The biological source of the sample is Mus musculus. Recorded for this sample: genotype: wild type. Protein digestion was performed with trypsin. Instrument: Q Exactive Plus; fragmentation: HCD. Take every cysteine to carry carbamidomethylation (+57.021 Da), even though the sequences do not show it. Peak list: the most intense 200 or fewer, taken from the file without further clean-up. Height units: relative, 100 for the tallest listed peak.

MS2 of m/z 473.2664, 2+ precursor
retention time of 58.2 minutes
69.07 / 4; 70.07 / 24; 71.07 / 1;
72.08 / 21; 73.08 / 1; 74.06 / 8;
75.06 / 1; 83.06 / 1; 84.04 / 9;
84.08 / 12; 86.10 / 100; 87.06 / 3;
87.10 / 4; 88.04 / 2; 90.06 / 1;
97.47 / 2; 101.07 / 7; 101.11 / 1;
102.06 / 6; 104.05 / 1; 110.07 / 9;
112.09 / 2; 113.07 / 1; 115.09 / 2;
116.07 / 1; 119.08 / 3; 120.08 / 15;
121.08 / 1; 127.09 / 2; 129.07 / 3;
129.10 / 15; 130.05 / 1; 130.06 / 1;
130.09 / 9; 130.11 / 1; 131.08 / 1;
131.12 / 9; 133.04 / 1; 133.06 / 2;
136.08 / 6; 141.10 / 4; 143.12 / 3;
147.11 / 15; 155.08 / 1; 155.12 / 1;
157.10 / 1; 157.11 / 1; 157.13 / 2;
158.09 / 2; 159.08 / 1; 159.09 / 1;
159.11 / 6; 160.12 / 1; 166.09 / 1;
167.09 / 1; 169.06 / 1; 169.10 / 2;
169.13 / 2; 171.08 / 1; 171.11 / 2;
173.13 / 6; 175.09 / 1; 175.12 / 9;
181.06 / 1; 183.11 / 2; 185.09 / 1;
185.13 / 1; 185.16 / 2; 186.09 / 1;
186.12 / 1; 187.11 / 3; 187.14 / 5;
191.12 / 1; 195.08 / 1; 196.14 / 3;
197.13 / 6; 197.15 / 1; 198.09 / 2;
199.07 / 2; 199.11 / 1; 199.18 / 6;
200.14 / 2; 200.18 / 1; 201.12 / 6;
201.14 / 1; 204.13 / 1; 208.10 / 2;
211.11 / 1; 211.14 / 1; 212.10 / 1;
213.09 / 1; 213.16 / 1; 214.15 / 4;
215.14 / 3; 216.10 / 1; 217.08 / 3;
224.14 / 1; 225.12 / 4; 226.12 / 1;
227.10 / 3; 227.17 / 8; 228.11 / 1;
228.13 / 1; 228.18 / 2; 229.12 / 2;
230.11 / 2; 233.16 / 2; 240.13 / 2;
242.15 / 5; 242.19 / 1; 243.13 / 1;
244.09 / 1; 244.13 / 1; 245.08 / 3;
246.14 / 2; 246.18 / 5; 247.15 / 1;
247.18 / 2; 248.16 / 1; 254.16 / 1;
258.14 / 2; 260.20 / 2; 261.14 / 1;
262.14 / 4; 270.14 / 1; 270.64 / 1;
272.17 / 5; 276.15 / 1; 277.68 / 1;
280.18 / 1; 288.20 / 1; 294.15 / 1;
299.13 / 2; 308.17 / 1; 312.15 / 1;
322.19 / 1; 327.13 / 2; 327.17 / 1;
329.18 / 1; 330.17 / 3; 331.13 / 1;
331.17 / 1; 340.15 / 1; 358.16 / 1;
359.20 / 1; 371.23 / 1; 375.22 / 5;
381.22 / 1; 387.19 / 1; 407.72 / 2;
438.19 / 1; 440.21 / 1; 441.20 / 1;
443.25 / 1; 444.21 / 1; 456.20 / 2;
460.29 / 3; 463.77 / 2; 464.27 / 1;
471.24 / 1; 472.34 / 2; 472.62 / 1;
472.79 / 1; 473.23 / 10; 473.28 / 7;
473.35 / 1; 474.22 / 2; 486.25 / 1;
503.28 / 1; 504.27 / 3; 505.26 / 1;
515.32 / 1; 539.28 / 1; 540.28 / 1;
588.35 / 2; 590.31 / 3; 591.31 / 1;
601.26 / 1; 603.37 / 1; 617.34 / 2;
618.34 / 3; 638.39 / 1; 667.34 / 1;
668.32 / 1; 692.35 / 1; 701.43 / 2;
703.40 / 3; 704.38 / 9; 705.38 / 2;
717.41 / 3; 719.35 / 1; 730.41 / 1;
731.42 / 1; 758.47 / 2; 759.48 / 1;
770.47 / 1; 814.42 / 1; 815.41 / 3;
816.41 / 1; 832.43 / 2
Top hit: IQSLELDK
Probability correct: 0.99
Other possibilities: n/a
Mods: none | Elemental formula: C41H72N10O15 | Intensity explained: 38% | Bonds covered: 7 of 7 | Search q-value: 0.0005 | Observed mass: 944.518 Da | Residues whose order the peaks leave open: none
Assignments:
y1	147.11
y2	262.14
y3	375.22
y4	504.27
y5	617.34
y6	704.38
y7	832.43
b2	242.15
b3	329.18
y1-H2O	129.10
y1-NH3	130.09
y2-H2O	244.13
y4-H2O	486.25
y7-H2O	814.42
y7-NH3	815.41
y7-H2O++	407.72
b2-H2O	224.14
b2-NH3	225.12
b3-NH3	312.15
a2	214.15
int(SLE)	330.17
int(SLEL)	443.25
int(LELD)	471.24
immonium E-H2O	84.04
immonium K-NH3	84.08
immonium L/I	86.10
immonium D	88.04
immonium Q	101.07
immonium K	101.11
immonium E	102.06
immonium L/I M+1	87.10
int(SLE) M+1	331.17
y6 M+1	705.38